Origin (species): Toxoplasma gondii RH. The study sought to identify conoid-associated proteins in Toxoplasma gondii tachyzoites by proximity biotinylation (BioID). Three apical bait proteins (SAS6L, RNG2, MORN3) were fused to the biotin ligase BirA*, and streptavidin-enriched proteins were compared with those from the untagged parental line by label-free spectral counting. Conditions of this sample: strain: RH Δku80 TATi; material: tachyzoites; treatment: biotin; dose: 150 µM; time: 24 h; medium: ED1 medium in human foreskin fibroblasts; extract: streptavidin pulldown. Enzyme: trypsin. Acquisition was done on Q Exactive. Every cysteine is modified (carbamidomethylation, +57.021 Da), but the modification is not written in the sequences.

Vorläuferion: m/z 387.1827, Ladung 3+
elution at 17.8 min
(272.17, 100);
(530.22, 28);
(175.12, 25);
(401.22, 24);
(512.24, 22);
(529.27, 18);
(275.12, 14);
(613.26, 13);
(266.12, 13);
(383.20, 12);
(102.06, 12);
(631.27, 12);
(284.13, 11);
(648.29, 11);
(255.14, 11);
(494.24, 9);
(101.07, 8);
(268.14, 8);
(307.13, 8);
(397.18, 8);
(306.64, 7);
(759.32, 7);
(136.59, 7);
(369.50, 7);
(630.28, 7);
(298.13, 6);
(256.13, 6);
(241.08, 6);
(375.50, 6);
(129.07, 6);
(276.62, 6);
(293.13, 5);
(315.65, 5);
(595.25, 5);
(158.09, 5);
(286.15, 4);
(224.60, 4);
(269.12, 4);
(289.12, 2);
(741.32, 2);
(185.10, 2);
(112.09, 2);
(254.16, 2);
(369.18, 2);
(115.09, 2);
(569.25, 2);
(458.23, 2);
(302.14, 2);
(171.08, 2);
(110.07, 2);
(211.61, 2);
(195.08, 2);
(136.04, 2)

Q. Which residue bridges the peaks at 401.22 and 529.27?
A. With a residue mass of 128.06, glutamine (Q) matches the gap of 128.05.

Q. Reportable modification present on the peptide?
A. Modifications to report: none.

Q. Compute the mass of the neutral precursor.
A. Mass (neutral) 1158.526 Da, computed as (m/z − 1.00728) × 3.

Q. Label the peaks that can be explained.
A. y1+ = 175.12, y2+ = 272.17, y2++ = 136.59, y3+ = 401.22, y4+ = 529.27, b2+ = 286.15, b4+ = 530.22, b5+ = 631.27, b6+ = 759.32, y1-NH3+ = 158.09, y2-H2O+ = 254.16, y2-NH3+ = 255.14, y3-H2O+ = 383.20, y4-NH3+ = 512.24, y4-H2O++ = 256.13, b2-H2O+ = 268.14, b2-NH3+ = 269.12, b3-H2O+ = 397.18, b5-H2O+ = 613.26, b5-H2O++ = 307.13, b6-H2O+ = 741.32, a1+ = 102.06, imm. Q = 101.07, imm. R-NH3 = 112.09

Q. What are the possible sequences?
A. EREDTQEPR (confidence 0.99)

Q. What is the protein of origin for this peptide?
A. Acetyl-CoA carboxylase ACC1 (TGVEG_221320, B9QH60), residues 1407 to 1415 (not unique: other genes encoding it, 1).

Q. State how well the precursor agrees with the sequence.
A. Theoretical m/z 387.1828; mass error -0.2 ppm.